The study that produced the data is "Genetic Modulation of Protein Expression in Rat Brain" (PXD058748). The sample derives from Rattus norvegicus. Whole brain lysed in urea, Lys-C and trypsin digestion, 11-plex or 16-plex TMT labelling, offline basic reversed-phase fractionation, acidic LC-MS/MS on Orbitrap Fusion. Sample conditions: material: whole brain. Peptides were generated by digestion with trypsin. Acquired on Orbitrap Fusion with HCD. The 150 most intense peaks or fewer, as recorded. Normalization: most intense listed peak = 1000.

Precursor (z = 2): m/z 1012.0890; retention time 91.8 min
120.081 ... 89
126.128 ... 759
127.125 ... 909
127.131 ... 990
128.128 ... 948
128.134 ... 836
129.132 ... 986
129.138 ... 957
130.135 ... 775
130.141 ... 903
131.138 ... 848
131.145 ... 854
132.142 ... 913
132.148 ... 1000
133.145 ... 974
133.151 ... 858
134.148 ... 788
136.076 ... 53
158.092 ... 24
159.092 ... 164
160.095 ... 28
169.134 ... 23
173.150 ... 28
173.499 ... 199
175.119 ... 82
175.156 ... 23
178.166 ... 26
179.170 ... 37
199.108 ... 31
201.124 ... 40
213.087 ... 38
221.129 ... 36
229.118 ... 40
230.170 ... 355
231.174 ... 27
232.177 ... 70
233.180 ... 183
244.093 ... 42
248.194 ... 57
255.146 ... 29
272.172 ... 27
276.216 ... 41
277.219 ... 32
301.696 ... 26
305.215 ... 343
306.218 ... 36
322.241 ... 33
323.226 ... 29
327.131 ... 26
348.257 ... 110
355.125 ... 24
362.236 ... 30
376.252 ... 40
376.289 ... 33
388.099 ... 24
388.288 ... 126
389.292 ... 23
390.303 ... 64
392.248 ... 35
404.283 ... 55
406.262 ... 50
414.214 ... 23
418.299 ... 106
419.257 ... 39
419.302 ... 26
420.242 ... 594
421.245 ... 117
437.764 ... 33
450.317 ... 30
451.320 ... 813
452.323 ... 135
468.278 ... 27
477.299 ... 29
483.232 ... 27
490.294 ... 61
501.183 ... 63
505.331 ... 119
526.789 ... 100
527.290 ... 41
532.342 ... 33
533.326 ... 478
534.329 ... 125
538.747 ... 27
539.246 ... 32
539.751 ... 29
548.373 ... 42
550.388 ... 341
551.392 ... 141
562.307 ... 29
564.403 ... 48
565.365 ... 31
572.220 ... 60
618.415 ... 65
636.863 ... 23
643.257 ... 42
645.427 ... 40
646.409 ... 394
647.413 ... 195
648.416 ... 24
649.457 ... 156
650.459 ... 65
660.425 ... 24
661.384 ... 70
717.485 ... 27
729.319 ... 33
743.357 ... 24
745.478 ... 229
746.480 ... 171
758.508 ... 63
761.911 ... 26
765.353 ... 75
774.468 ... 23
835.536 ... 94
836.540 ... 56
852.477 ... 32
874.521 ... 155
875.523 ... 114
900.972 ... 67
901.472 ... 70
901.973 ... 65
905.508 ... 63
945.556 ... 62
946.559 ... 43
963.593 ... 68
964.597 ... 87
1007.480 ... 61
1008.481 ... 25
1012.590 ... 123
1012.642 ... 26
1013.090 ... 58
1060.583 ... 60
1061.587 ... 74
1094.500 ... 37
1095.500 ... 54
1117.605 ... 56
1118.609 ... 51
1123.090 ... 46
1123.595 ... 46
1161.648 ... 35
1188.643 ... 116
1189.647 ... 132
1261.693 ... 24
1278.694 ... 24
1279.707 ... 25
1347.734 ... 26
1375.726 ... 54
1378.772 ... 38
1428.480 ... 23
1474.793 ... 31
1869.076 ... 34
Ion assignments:
126.128: reporter
127.125: reporter
127.131: reporter
128.128: reporter
128.134: reporter
129.132: reporter
129.138: reporter
130.135: reporter
130.141: reporter
131.138: reporter
131.145: reporter
132.142: reporter
132.148: reporter
133.145: reporter
133.151: reporter
134.148: reporter
159.092: immonium W
160.095: immonium W 13C
201.124: int. VE-CO
229.118: int. VE
244.093: int. ADG
305.215: intact tag
306.218: intact tag 13C
392.248: a1
414.214: int. GAWV
420.242: b1
421.245: b1 13C
451.320: y1
452.323: y1 13C
505.331: a2
533.326: b2
534.329: b2 13C
550.388: y2
551.392: y2 13C
618.415: a3
646.409: b3
647.413: b3 13C
648.416: b3 13C2
649.457: y3
650.459: y3 13C
717.485: a4
745.478: b4
746.480: b4 13C
835.536: y4
836.540: y4 13C
874.521: b5
875.523: b5 13C
945.556: b6
946.559: b6 13C
963.593: y6
1060.583: b7
1061.587: y7-NH3
1117.605: b8
1118.609: b8 13C
1188.643: b9
1189.647: b9 13C
1278.694: y9
1279.707: y9 13C
First choice: (+304.21)-DILVEADGAWVVK(+304.21)
Conf.: high
Precursor mass error: -0.6 ppm | Intensity explained: 81% | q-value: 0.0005 | Taxon: Rattus norvegicus | Measured neutral mass: 2022.163 Da | Residues the ladder does not order: none